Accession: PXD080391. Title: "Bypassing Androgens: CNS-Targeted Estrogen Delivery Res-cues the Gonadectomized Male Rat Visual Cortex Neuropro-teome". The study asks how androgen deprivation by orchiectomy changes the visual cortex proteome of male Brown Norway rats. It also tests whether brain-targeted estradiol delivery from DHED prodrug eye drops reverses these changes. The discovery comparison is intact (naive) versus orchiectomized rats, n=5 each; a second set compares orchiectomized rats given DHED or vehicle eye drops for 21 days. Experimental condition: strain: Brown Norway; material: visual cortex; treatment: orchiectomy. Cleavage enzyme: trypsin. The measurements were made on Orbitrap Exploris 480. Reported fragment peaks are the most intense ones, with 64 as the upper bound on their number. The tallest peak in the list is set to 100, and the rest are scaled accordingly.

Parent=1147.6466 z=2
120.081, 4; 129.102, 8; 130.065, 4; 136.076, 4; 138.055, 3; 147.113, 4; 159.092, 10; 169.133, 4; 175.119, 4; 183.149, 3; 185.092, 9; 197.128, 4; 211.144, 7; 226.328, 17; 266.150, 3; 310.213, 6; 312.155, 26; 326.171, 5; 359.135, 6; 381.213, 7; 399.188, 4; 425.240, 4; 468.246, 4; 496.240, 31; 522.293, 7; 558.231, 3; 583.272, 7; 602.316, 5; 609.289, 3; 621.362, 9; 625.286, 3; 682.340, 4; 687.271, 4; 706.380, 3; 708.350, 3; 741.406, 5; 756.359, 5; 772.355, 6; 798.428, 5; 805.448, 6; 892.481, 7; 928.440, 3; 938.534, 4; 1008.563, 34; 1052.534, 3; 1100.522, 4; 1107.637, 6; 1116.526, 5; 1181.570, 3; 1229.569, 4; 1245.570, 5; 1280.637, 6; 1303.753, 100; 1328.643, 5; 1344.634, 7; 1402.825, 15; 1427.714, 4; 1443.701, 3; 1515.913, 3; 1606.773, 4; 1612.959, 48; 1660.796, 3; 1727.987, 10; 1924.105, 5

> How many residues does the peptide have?
23 residues.

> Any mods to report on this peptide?
Nope.

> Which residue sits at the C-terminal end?
R (arginine).

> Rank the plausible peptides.
VSPSPVDPIVPVVPIGPPPAGFR (almost certain)

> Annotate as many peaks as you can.
y1+ 175.119, y7+ 741.406, y8+ 798.428, y10+ 1008.563, y11+ 1107.637, y13+ 1303.753, y14+ 1402.825, y15+ 1515.913, y16+ 1612.959, y17+ 1727.987, y19+ 1924.105, b5+ 468.246, b7+ 682.340, b9+ 892.481, b3-H2O+ 266.150, int(PV-CO) 169.133, int(PI-CO) 183.149, int(SP) 185.092, int(PV) 197.128, int(PI) 211.144, int(PIV) 310.213, int(PVD) 312.155, int(DPI) 326.171, int(PSPV) 381.213, int(SPVD) 399.188, int(VDPI) 425.240, int(PSPVD) 496.240, int(PVDPI) 522.293, int(PVDPIV) 621.362, imm F 120.081

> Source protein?
Pyruvate carboxylase, mitochondrial (Pc, P52873), residues 520 to 542.

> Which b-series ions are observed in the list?
b5, b7 and b9.

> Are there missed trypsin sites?
Count: 0.

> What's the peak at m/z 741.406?
Ion y7+ is the peak at m/z 741.406: the last 7 residues (PPPAGFR), charge 1+.